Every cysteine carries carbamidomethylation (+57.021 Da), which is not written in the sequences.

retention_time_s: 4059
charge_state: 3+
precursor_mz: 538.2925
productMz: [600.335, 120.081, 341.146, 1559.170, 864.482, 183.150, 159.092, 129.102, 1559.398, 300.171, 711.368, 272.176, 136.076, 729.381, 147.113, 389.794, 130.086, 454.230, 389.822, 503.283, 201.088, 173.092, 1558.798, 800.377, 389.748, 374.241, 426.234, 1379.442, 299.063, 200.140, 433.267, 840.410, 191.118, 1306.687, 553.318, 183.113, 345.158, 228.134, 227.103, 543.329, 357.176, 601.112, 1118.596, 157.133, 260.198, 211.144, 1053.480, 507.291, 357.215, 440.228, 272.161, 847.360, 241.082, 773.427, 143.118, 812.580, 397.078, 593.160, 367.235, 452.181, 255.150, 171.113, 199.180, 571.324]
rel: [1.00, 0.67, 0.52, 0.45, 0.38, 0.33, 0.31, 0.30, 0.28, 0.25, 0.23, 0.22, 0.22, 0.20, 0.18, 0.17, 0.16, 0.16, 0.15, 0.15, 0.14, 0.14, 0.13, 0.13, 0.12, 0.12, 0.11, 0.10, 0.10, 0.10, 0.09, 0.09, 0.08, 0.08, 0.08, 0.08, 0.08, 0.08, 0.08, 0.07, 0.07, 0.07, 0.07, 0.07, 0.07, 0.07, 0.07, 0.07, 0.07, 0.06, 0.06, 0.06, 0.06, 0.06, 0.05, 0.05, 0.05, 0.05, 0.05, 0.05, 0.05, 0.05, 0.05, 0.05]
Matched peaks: y1-H2O (129.102); y1-NH3 (130.086); y1 (147.113); imm W (159.092); y2 (260.198); LSA internal (272.161); a2 (272.176); b2 (300.171); PEN internal (341.146); ENI internal (357.176); y3-NH3 (357.215); y3 (374.241); PENI internal (454.230); y4 (503.283); a5 (543.329); b5-H2O (553.318); b5 (571.324); y5 (600.335); y6-H2O (711.368); y6 (729.381); y7-H2O (840.410)
Possible identities:
* WLLSALAEEPENIK (99%)
Modified residues: none | Formula: C74H117N17O23 | Matched intensity: 45% | Backbone bonds with an ion: 8 of 13 | Protein match: Tetratricopeptide repeat protein (FUT82_13150, A0A0B7GWN4) | Precursor neutral mass: 1611.856 Da | Stretches of unproven order: W1-L2, L3-A5, L6-E8

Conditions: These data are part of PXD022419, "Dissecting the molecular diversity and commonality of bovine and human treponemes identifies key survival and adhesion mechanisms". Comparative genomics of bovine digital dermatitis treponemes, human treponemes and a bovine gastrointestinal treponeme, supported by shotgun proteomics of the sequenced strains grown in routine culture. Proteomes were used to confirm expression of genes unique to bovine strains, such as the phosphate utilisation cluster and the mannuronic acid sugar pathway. Experimental condition: organism: Treponema phagedenis; material: cell pellet. The digesting enzyme was trypsin. Note that the instrument was Q Exactive.